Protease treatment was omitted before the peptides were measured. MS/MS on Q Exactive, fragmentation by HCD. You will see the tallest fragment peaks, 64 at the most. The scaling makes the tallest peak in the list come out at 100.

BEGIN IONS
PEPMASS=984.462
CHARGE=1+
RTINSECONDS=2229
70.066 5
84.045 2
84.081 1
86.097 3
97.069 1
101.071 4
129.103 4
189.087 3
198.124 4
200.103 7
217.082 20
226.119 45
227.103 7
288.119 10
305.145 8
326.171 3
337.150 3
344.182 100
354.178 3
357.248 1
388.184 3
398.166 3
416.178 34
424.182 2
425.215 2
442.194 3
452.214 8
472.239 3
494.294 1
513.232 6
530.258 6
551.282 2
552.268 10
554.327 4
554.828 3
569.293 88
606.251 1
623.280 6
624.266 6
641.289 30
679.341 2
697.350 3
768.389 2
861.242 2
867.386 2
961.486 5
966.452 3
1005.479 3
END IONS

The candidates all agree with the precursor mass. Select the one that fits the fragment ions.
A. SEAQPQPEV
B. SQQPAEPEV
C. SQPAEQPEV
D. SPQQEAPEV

A fits best. How many b and y ions match? 11 for A, 3 for B, 5 for C and 3 for D.

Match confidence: very strong
Assignments: 344.182 (y3), 472.239 (y4), 569.293 (y5), 697.350 (y6), 768.389 (y7), 217.082 (b2), 288.119 (b3), 416.178 (b4), 513.232 (b5), 641.289 (b6), 867.386 (b8), 326.171 (y3-18), 551.282 (y5-18), 552.268 (y5-17), 679.341 (y6-18), 398.166 (b4-18), 623.280 (b6-18), 624.266 (b6-17), 189.087 (a2), 388.184 (a4), 966.452 (parent-18), 198.124 (internal-QP-28), 200.103 (internal-AQ), 226.119 (internal-QP), 227.103 (internal-PE), 354.178 (internal-QPQ), 425.215 (internal-AQPQ), 452.214 (internal-PQPE), 70.066 (imm. P), 84.045 (imm. E-18), 101.071 (imm. Q)